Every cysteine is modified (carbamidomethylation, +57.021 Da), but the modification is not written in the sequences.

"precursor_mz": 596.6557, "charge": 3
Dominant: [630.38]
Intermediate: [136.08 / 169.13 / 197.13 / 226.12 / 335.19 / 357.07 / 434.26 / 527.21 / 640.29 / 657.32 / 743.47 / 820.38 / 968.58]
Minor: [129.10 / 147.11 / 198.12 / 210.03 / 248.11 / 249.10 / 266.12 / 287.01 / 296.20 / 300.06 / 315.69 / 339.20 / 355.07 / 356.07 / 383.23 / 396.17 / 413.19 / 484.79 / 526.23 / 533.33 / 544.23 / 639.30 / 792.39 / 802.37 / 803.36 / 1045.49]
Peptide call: QHFMLYPQIPVVSTK
Estimated probability: 0.99
Modifications: none | Molecular formula: C84H130N20O21S | Theoretical neutral mass: 1786.9440 Da | Error: +0.7 ppm | Matched intensity: 91% | Backbone bonds with an ion: 11 of 14 | Taxon: Nitrososphaera viennensis | Order not fixed by the main ion series: Q1-H2, P7-Q8, S13-T14
Assigned peaks:
| m/z | ion |
|---|---|
| 129.10 | y1-H2O |
| 136.08 | immonium Y |
| 147.11 | y1 |
| 169.13 | int PV-CO |
| 197.13 | int PV |
| 198.12 | int PQ-CO |
| 226.12 | int PQ |
| 248.11 | b2-H2O |
| 249.10 | b2-NH3 |
| 266.12 | b2 |
| 296.20 | int PVV |
| 315.69 | y6^2 |
| 335.19 | y3 |
| 339.20 | int PQI |
| 383.23 | int PVVS |
| 396.17 | b3-NH3 |
| 413.19 | b3 |
| 434.26 | y4 |
| 484.79 | y9^2 |
| 526.23 | b4-H2O |
| 527.21 | b4-NH3 |
| 533.33 | y5 |
| 544.23 | b4 |
| 630.38 | y6 |
| 639.30 | b5-H2O |
| 640.29 | b5-NH3 |
| 657.32 | b5 |
| 743.47 | y7 |
| 792.39 | a6 |
| 802.37 | b6-H2O |
| 803.36 | b6-NH3 |
| 820.38 | b6 |
| 968.58 | y9 |
| 1045.49 | b8 |

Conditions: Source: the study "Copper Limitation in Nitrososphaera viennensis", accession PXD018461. Biological source: Nitrososphaera viennensis EN76. The digesting enzyme was trypsin. The instrument was Q Exactive Plus. The software merged each recognised isotope cluster into one peak at charge 1.